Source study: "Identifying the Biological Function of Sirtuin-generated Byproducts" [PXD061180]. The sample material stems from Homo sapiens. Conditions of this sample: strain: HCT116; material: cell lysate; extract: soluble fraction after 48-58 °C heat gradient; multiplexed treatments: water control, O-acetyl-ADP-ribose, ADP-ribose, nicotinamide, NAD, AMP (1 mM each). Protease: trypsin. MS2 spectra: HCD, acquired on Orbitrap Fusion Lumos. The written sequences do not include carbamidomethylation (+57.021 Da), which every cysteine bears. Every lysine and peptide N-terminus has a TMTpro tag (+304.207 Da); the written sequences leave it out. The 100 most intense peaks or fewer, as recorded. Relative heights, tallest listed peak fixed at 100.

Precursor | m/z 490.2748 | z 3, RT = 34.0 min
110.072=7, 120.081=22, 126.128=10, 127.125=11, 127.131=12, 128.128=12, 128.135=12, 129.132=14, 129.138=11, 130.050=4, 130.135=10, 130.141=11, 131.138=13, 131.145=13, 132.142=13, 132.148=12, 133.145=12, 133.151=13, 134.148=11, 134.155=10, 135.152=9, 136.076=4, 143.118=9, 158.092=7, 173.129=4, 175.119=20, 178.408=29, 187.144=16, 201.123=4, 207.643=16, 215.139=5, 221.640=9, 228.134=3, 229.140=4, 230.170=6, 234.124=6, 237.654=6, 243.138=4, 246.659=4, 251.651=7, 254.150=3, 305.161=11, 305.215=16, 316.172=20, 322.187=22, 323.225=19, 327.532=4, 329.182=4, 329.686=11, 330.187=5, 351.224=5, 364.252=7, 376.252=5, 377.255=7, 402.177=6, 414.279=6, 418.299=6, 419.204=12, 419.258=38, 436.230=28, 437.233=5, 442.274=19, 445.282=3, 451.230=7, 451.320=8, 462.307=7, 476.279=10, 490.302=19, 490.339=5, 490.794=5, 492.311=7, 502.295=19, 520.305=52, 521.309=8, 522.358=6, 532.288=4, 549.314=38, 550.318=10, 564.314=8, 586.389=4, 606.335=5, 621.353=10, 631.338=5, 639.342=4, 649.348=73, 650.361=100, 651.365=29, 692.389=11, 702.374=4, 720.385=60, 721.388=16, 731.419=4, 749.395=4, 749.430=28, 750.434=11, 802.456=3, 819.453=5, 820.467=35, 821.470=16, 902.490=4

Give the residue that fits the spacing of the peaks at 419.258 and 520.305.
The spacing of 101.047 matches threonine (T), whose residue mass is 101.048.

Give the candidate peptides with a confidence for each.
NTEAVTLNFR [very strong]

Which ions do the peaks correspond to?
175.119	y1
322.187	y2
436.230	y3
549.314	y4
650.361	y5
749.430	y6
820.467	y7
419.258	b1
520.305	b2
649.348	b3
720.385	b4
819.453	b5
158.092	y1-NH3
305.161	y2-NH3
419.204	y3-NH3
532.288	y4-NH3
731.419	y6-H2O
802.456	y7-H2O
502.295	b2-H2O
631.338	b3-H2O
702.374	b4-H2O
902.490	b6-H2O
492.311	a2
621.353	a3
692.389	a4
173.129	VT-CO internal
187.144	TL-CO internal
201.123	VT internal
215.139	TL internal
228.134	LN internal
329.182	TLN internal
120.081	Imm-F
305.215	cleaved tag
126.128	tag reporter
127.125	tag reporter
127.131	tag reporter
128.128	tag reporter
128.135	tag reporter
129.132	tag reporter
129.138	tag reporter
130.135	tag reporter
130.141	tag reporter
131.138	tag reporter
131.145	tag reporter
132.142	tag reporter
132.148	tag reporter
133.145	tag reporter
133.151	tag reporter
134.148	tag reporter
134.155	tag reporter
135.152	tag reporter
437.233	y3 M+1
521.309	b2 M+1
550.318	y4 M+1
651.365	y5 M+1
721.388	b4 M+1
750.434	y6 M+1
821.470	y7 M+1

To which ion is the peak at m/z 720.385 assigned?
The peak at m/z 720.385 is assigned to b4, which represents the first 4 residues (NTEA), charge 1+.

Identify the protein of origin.
Cleavage and polyadenylation specificity factor subunit 3 (CPSF3, Q9UKF6), residues 450 to 459.

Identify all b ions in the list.
b1, b2, b3, b4 and b5.